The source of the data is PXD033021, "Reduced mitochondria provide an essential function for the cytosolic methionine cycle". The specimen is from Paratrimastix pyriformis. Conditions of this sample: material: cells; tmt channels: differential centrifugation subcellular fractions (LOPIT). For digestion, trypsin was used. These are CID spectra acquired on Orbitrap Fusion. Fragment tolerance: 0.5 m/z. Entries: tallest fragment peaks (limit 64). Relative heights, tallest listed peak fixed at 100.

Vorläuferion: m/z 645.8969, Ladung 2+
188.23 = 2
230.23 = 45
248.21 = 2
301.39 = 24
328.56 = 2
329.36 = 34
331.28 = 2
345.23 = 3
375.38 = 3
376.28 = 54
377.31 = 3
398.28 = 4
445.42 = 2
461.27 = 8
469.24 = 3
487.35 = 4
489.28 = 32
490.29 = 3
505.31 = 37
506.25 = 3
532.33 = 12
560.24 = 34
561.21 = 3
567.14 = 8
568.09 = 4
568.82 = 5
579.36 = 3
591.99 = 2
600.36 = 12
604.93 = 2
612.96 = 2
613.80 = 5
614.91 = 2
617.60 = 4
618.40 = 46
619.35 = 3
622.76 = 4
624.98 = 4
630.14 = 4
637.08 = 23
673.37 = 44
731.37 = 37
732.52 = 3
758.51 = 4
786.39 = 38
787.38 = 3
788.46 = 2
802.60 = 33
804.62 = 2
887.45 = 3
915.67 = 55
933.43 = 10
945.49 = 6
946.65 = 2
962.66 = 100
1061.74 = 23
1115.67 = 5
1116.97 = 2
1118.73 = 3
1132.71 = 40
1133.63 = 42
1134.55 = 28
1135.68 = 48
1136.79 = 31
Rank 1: (tmt)-VC(cam)ALLEK(tmt)
Probability correct: 0.99
Modifications: a TMT 6/10/11-plex tag on the N-terminus, carbamidomethylation on C2 and a TMT 6/10/11-plex tag on K7; Elemental formula: C52[13C]8H105N11[15N]2O15S; Calculated monoisotopic mass: 1289.7783 Da; Precursor mass error: +0.7 ppm; Matched intensity: 65%; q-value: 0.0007; Species: Paratrimastix pyriformis; Residues whose order the peaks leave open: none
Peak labels: 301.39 a1 | 329.36 b1 | 376.28 y1 | 377.31 y1+i | 461.27 a2 | 487.35 y2-H2O | 489.28 b2 | 490.29 b2+i | 505.31 y2 | 506.25 y2+i | 532.33 a3 | 560.24 b3 | 561.21 b3+i | 600.36 y3-H2O | 618.40 y3 | 619.35 y3+i | 637.08 p-H2O(2+) | 673.37 b4 | 731.37 y4 | 732.52 y4+i | 758.51 a5 | 786.39 b5 | 787.38 b5+i | 802.60 y5 | 915.67 b6 | 945.49 y6-NH3 | 946.65 y6-NH3+i | 962.66 y6